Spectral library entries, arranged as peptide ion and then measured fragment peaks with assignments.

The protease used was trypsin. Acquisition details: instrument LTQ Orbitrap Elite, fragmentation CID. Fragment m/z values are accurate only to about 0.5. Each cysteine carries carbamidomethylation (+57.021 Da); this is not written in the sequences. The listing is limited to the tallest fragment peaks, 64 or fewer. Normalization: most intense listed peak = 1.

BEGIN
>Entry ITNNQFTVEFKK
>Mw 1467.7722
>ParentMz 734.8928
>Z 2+
# mz	Abund	Ion
275.2	0.05	y2
276.1	0.05
357.2	0.05
422.3	0.25	y3
423.2	0.08	y3 M+1
533.3	0.14	y4-H2O
537.3	0.07
551.3	0.32	y4
552.4	0.09	y4 M+1
553.6	0.09
554.4	0.12	b5-NH3
562.5	0.06
571.0	0.17	y9++
588.5	0.07
602.0	0.05
605.3	0.06
606.4	0.04
610.6	0.11
611.4	0.05
619.5	0.27
628.0	0.86	y10++
650.4	0.23	y5
651.6	0.07	y5 M+1
652.7	0.05
660.8	0.12
661.5	0.07
666.4	0.06
669.7	0.33
670.5	0.09
674.7	0.08
675.6	0.07
678.5	1.00	y11++
679.5	0.07
683.5	0.33
684.4	0.11
686.6	0.05
695.3	0.05
701.4	0.09	b6-NH3
703.7	0.05
704.6	0.05
708.5	0.06
751.4	0.37	y6
752.5	0.17	y6 M+1
880.5	0.06	y7-H2O
883.5	0.07
884.4	0.05
897.7	0.04
898.6	0.70	y7
899.5	0.26	y7 M+1
900.6	0.09
901.5	0.06
918.6	0.05	b8
1009.7	0.05
1026.6	0.27	y8
1027.6	0.11	y8 M+1
1029.7	0.05	b9-H2O
1030.5	0.05
1123.4	0.08
1140.7	0.22	y9
1141.7	0.12	y9 M+1
1177.8	0.05
1237.8	0.08
1254.7	0.22	y10
1255.7	0.11	y10 M+1
END
Confidence in the match: very strong, 99%